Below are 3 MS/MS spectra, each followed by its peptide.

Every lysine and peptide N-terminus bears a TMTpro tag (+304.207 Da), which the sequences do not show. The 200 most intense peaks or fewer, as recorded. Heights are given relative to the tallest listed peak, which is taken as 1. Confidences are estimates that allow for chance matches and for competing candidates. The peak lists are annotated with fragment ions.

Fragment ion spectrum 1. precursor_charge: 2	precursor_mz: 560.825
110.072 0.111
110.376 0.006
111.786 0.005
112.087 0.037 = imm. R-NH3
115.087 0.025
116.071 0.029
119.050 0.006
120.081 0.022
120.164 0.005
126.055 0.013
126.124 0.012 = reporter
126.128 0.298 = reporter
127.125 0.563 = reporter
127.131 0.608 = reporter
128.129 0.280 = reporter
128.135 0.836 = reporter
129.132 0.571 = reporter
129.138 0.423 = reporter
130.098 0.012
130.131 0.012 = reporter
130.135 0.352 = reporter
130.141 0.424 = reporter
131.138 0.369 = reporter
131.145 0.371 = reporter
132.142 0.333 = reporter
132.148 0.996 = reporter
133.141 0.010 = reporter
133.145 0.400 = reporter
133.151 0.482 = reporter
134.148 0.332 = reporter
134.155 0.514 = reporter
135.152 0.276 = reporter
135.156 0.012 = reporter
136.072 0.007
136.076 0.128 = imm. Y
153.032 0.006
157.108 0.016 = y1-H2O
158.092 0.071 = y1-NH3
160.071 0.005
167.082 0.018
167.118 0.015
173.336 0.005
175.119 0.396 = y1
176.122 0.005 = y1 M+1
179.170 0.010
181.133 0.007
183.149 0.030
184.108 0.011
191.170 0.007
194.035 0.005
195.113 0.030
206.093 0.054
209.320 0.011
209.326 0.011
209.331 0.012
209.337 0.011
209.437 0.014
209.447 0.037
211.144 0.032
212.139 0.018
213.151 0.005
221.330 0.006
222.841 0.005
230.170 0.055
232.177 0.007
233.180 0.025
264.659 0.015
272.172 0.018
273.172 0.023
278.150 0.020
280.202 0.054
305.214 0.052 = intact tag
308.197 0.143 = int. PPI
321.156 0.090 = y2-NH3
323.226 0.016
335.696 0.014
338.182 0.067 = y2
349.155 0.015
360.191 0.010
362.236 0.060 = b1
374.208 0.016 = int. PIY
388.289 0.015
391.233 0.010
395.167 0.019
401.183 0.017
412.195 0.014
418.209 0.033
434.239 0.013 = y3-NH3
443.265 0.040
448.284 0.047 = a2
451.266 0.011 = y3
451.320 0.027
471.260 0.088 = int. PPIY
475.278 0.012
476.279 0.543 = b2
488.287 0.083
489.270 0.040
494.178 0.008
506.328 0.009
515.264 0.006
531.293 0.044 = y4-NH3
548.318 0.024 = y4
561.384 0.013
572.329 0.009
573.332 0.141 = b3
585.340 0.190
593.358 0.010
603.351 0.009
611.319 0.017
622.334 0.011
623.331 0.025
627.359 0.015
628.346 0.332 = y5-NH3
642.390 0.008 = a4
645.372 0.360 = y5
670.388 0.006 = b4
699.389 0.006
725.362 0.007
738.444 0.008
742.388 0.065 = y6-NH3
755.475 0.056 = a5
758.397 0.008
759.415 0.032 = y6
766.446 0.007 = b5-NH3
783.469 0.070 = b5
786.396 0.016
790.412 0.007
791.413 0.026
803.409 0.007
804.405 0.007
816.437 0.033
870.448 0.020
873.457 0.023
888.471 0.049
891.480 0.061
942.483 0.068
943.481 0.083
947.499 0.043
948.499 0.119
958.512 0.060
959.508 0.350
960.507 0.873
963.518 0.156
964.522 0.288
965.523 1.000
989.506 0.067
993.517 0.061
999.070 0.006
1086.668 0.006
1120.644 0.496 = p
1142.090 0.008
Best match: GNPPIYR (0.99)
Calculated mass: 1119.6361 Da
Matched intensity: 71%
Protein match: Complement C5 (C5, P01031)
Position in protein: 1220-1226
Protein's organism: Homo sapiens

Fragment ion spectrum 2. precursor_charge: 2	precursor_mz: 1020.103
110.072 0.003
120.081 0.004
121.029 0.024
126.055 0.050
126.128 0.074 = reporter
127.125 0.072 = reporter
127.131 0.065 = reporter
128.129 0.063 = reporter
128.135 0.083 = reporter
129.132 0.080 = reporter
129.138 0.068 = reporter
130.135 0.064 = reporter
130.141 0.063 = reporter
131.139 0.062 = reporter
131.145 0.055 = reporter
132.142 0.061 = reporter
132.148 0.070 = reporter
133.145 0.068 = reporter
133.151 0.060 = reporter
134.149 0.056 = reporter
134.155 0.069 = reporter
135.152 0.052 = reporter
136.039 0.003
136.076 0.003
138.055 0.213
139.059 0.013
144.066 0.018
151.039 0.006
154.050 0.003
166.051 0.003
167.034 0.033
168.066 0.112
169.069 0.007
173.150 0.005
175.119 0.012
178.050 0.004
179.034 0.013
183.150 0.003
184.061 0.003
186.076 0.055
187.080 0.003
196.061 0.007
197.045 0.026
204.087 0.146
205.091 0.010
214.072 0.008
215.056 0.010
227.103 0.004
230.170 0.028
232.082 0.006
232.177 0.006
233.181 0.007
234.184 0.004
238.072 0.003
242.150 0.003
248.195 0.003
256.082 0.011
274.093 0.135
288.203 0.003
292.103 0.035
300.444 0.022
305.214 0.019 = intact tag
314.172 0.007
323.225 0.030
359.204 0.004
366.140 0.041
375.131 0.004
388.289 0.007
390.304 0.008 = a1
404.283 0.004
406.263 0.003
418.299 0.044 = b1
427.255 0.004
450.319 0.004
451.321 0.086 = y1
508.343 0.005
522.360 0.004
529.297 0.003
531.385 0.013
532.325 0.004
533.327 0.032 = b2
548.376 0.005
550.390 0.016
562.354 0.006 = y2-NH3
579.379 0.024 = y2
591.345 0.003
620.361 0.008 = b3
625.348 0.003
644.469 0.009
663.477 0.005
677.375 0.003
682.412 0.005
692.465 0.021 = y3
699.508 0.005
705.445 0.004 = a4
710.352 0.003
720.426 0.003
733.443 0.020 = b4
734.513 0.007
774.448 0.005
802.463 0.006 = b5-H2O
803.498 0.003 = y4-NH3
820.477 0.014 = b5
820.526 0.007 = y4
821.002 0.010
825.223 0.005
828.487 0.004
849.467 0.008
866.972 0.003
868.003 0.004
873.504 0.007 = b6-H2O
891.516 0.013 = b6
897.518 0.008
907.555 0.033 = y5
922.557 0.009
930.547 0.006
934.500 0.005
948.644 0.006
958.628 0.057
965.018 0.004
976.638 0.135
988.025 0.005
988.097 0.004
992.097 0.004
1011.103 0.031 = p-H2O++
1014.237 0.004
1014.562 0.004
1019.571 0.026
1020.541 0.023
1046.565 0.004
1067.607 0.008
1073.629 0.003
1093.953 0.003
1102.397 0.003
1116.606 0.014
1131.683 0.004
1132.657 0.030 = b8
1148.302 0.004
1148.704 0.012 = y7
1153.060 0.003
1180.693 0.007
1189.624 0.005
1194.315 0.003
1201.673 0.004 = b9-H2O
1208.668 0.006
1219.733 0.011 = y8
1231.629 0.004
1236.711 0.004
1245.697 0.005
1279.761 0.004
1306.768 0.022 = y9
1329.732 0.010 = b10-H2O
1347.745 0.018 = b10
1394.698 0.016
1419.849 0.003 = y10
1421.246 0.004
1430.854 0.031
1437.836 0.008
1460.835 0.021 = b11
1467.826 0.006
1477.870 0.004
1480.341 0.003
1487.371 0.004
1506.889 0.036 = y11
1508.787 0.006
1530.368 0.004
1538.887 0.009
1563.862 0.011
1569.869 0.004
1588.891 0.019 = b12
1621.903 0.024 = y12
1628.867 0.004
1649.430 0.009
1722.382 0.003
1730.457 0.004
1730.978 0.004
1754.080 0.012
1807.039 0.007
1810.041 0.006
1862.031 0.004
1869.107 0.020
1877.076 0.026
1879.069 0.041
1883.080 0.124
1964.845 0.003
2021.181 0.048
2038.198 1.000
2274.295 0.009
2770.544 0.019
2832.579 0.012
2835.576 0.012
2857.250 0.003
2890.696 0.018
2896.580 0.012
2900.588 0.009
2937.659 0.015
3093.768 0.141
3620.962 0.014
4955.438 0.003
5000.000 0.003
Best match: IDSLSAQLSQLQK (0.99)
Calculated mass: 2038.1920 Da
Matched intensity: 34%
Protein match: Prelamin-A/C (LMNA, P02545)
Position in protein: 299-311
Protein's organism: Homo sapiens

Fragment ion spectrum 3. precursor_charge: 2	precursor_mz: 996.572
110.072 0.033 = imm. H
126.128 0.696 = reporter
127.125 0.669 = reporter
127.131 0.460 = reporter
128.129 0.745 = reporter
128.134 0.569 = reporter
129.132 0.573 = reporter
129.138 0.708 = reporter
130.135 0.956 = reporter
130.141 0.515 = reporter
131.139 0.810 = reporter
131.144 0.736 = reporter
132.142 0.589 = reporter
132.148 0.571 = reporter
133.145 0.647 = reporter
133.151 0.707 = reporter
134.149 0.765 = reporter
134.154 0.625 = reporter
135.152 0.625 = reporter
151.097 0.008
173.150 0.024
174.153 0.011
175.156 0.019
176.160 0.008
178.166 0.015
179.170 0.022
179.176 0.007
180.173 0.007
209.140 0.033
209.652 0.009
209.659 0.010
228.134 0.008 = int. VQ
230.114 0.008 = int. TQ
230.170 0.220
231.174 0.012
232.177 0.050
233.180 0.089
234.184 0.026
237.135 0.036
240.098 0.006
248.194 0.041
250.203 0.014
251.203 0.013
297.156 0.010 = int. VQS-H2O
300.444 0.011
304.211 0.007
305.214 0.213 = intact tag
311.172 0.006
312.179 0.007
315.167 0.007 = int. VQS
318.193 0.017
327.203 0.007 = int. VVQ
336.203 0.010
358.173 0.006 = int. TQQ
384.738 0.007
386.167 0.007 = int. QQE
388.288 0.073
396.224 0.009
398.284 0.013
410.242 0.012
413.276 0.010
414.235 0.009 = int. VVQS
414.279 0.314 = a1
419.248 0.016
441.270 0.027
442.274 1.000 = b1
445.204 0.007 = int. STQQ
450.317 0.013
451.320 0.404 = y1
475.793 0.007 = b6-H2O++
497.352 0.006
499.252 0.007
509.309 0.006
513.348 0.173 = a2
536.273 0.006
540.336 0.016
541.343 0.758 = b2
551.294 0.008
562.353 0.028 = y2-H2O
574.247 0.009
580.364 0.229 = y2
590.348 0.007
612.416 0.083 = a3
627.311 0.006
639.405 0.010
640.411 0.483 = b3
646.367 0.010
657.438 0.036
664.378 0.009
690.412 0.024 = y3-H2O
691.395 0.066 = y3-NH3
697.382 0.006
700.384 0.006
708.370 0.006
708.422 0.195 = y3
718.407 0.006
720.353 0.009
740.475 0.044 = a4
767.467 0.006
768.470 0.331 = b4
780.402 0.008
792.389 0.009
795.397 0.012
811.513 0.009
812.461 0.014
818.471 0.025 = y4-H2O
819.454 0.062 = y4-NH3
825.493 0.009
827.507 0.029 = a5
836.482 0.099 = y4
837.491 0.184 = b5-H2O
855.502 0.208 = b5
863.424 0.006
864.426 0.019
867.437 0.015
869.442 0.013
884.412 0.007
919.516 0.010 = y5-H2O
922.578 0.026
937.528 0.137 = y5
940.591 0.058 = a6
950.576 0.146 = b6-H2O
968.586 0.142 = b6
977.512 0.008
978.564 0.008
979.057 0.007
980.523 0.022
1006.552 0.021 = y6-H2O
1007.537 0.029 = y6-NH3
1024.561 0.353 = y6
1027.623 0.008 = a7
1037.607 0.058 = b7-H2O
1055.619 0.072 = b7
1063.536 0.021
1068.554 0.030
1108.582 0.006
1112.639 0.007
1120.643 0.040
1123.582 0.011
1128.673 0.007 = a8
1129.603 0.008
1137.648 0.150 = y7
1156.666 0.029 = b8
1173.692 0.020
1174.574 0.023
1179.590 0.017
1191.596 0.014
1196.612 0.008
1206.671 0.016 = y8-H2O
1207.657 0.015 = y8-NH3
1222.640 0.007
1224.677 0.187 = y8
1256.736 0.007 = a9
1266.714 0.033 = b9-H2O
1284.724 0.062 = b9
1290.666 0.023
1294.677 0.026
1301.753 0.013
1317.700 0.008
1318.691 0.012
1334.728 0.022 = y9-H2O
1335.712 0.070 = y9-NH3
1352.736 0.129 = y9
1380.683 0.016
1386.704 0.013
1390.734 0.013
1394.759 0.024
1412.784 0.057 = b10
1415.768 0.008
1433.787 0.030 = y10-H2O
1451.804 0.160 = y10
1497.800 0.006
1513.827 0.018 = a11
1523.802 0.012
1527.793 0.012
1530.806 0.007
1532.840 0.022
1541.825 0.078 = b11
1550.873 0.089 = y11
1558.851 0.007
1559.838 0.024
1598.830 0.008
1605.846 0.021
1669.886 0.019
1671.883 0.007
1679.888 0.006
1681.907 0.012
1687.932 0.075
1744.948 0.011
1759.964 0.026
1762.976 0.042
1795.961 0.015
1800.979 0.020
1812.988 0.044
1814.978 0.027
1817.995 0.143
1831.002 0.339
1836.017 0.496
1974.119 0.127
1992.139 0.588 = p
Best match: HVVQSISTQQEK (0.99)
Calculated mass: 1991.1297 Da
Matched intensity: 86%
Protein match: ATP synthase peripheral stalk subunit b, mitochondrial (ATP5PB, P24539)
Position in protein: 222-233
Protein's organism: Homo sapiens

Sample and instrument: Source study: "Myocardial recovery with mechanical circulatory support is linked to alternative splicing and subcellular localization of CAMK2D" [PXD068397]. The sample under study is from Homo sapiens. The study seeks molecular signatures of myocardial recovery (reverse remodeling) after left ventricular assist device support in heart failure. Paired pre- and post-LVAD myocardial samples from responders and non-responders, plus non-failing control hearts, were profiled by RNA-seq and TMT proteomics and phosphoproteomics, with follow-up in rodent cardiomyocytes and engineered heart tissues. Digestion was done with trypsin. Instrument = Q Exactive HF-X. Processing: isotope clusters collapsed and converted to charge 1; other peaks left as measured.